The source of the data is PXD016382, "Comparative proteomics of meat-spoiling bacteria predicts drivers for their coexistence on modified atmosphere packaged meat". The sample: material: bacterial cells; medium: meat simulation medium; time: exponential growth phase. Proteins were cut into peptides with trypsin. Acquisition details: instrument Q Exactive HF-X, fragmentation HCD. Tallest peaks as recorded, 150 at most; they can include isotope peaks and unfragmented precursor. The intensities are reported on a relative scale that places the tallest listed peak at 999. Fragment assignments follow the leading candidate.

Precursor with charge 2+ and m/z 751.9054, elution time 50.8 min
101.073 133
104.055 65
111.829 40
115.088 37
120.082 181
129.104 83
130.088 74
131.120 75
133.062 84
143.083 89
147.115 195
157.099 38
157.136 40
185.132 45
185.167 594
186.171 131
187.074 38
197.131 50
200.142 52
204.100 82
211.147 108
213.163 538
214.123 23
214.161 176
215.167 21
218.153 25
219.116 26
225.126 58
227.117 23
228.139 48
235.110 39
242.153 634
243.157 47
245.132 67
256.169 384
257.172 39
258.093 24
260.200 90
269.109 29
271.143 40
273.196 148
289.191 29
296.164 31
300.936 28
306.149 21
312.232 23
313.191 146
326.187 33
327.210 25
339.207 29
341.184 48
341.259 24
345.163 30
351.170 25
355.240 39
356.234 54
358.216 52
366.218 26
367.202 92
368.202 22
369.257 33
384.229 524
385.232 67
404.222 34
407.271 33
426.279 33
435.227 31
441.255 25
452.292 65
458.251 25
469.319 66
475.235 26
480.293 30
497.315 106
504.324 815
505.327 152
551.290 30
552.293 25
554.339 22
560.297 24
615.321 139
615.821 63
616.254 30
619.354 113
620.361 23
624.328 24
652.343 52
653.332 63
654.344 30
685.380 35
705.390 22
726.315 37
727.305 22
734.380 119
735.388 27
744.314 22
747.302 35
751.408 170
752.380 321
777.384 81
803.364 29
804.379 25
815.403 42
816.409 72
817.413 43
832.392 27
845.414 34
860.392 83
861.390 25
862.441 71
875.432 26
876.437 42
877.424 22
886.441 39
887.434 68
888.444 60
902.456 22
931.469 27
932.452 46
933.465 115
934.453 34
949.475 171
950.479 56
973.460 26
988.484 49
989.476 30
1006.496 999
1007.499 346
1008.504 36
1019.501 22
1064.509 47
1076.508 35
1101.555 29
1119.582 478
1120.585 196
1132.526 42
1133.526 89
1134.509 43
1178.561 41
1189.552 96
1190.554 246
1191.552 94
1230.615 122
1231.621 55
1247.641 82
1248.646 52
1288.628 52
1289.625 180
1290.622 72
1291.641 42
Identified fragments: 101.073 -> imm(Q), 115.088 -> a2, 120.082 -> imm(F), 129.104 -> y1-H2O, 130.088 -> y1-NH3, 143.083 -> b2, 147.115 -> y1, 157.136 -> internal AI-CO, 185.132 -> internal AI, 242.153 -> internal IQ, 243.157 -> internal IQ M+1, 245.132 -> internal PF, 256.169 -> b3, 257.172 -> b3 M+1, 260.200 -> y2, 313.191 -> internal AIQ, 355.240 -> internal IQI, 356.234 -> a4, 358.216 -> internal PFI, 366.218 -> b4-H2O, 367.202 -> b4-NH3, 368.202 -> b4-NH3 M+1, 384.229 -> b4, 385.232 -> b4 M+1, 407.271 -> y3, 426.279 -> internal AIQI, 469.319 -> a5, 497.315 -> b5, 504.324 -> y4, 505.327 -> y4 M+1, 551.290 -> y10-H2O 2+, 554.339 -> b6, 560.297 -> y10 2+, 615.321 -> y11-H2O 2+, 615.821 -> y11-H2O 2+ M+1, 619.354 -> y5, 620.361 -> y5 M+1, 624.328 -> y11 2+, 734.380 -> y6, 735.388 -> y6 M+1, 845.414 -> y7-NH3, 862.441 -> y7, 931.469 -> y8-H2O, 932.452 -> y8-NH3, 949.475 -> y8, 950.479 -> y8 M+1, 988.484 -> y9-H2O, 1006.496 -> y9, 1007.499 -> y9 M+1, 1008.504 -> y9 M+2, 1119.582 -> y10, 1120.585 -> y10 M+1, 1230.615 -> y11-NH3, 1231.621 -> y11-NH3 M+1, 1247.641 -> y11, 1248.646 -> y11 M+1
What it could be:
* AAIQIGSQDDPFIK: 99%
Modified residues: none
Calculated monoisotopic mass: 1501.7777 Da
Mass error: +12.4 ppm
Explained intensity: 56%
Species: Leuconostoc gelidum